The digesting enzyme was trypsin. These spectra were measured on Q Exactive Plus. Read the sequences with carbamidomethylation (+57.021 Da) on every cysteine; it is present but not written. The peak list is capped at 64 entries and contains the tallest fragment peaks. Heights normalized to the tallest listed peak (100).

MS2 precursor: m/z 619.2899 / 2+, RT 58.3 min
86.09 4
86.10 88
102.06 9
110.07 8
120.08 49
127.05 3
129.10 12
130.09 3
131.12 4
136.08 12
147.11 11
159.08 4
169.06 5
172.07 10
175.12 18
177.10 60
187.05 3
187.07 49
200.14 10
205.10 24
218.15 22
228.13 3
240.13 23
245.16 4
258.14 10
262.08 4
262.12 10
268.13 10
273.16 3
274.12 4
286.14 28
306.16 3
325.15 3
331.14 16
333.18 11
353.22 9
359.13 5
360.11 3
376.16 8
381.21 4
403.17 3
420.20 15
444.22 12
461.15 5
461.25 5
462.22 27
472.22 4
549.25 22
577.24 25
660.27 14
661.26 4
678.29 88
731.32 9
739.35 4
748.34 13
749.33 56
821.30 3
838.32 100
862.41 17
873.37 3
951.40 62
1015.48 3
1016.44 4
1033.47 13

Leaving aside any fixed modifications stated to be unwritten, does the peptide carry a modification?
Yes, deamidation on N8.

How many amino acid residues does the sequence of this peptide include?
It contains 12 residues.

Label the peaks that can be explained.
678.29 y6 | 86.10 imm L/I | 177.10 a2 | 749.33 y7 | 120.08 imm F | 187.07 internal DA | 462.22 y4 | 577.24 y5 | 205.10 b2 | 218.15 y2 | 862.41 y8 | 331.14 y6-NH3++ | 660.27 y6-H2O | 1033.47 y10 | 129.10 y1-H2O | 333.18 y3 | 147.11 y1 | 200.14 y2-H2O | 262.12 b3 | 172.07 internal GN | 102.06 imm E | 731.32 y7-H2O | 376.16 b4 | 359.13 b4-NH3 | 461.15 internal TN[+0.9840]ED | 472.22 b5-NH3 | 661.26 y6-NH3 | 1016.44 y10-NH3 | 159.08 internal DA-CO | 228.13 internal NI | 130.09 y1-NH3

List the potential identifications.
  GFGNIATN[+0.9840]EDAK, very high

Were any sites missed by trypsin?
Missed cleavages: none.

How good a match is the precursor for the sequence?
Expected m/z 619.2884; deviation +2.4 ppm.

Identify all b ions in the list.
b2, b3 and b4.